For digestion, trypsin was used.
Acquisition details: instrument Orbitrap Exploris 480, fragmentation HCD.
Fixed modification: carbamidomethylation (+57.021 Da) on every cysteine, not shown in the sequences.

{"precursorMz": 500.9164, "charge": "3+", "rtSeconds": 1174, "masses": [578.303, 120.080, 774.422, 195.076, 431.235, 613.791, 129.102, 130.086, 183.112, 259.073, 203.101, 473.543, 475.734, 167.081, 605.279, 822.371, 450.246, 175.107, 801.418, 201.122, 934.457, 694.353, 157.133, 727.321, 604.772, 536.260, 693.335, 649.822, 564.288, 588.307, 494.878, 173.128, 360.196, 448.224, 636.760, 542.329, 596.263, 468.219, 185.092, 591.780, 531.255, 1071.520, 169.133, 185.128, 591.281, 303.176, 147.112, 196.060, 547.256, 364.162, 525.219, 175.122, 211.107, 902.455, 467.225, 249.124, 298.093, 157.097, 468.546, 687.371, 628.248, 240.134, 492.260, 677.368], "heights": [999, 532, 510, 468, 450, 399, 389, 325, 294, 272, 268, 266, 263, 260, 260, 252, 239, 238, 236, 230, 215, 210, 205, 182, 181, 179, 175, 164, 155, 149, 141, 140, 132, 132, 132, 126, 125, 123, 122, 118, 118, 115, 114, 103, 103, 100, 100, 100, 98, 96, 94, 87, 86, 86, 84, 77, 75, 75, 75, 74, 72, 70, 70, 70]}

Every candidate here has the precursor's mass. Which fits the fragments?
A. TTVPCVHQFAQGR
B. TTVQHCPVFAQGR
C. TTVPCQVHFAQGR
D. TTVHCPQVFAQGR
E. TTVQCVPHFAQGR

B (TTVQHCPVFAQGR). Looking at matched b and y ions, we get 6 for A, 13 for B, 6 for C, 7 for D and 8 for E.

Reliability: 99%
Ions assigned: y1 at 175.122 | y3 at 360.196 | y4 at 431.235 | y5 at 578.303 | y6 at 677.368 | y7 at 774.422 | y8 at 934.457 | y9 at 1071.520 | y9(2+) at 536.260 | y11(2+) at 649.822 | b2 at 203.101 | b6 at 727.321 | b6(2+) at 364.162 | y10-17(2+) at 591.780 | b2-18 at 185.092 | a2 at 175.107 | VQHC internal at 525.219 | immonium F at 120.080